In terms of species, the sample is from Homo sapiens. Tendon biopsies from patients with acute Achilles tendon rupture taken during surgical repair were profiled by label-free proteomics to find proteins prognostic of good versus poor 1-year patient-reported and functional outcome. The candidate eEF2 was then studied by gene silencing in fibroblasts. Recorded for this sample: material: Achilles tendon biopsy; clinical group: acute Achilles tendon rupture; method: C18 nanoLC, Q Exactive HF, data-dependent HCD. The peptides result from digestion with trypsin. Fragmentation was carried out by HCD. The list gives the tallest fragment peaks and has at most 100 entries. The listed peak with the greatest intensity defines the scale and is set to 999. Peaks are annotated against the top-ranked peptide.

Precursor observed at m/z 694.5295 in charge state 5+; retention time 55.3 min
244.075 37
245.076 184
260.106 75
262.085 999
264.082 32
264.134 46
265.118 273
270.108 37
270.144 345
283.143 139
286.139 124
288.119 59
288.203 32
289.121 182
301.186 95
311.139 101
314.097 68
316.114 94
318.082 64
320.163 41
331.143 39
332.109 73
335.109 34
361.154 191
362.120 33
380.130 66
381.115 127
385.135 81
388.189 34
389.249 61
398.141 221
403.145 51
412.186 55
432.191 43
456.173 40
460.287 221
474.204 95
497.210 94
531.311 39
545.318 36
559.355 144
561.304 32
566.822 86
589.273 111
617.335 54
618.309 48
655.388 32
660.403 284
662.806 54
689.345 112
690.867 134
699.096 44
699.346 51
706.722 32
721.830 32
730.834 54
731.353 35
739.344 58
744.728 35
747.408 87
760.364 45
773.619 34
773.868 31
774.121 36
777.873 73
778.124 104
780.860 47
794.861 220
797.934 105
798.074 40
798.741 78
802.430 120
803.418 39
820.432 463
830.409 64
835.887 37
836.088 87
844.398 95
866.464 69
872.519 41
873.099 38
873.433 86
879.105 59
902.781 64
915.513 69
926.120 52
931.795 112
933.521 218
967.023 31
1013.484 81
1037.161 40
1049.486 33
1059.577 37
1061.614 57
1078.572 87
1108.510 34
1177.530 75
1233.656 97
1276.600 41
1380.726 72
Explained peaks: y2 +LR (288.20), y3 +T (389.25), y4 +A (460.29), y5 +V (559.36), y6 +T (660.40), y7 +C(+57.02) (820.43), y8 +L (933.52), y9 +K (1061.61), y9++ (531.31), y11 +GD (1233.66), y11++ (617.34), y12 +F (1380.73), y12++ (690.87), y13++ +L (747.41), y14++ +T (797.93), y15++ +H (866.46), y19+++ (744.73), y20+++ +C(+57.02) (798.07), y21+++ +N (836.09), y22+++ +E (879.11), y23+++ +A (902.78), y24+++ +S (931.80), b2 +TC(+57.02) (262.09), b3 +V (361.15), b4 +A (432.19), y7-H2O (802.43), y8-H2O (915.51), b2-H2O (244.08), int. DE (245.08), int. C(+57.02)V (260.11), int. ESA-H2O (270.11), int. VAD (286.14), int. ESA (288.12), int. DES-H2O (314.10), int. ADE (316.11), int. C(+57.02)VA (331.14), int. DES (332.11), int. ADES (403.15)
Shortlist:
#1 TC(+57.02)VADESAENC(+57.02)DK(+57.02)SLHTLFGDKLC(+57.02)TVATLR (20%)
#2 TC(+57.02)VADE(+57.02)SAENC(+57.02)DKSLHTLFGDKLC(+57.02)TVATLR (10%)
#3 TC(+57.02)VADESAE(+57.02)NC(+57.02)DKSLHTLFGDKLC(+57.02)TVATLR (10%)
#4 TC(+57.02)VAD(+57.02)ESAENC(+57.02)DKSLHTLFGDKLC(+57.02)TVATLR (10%)
Same sequence; the site is what is uncertain.
Precursor neutral mass: 3467.611 Da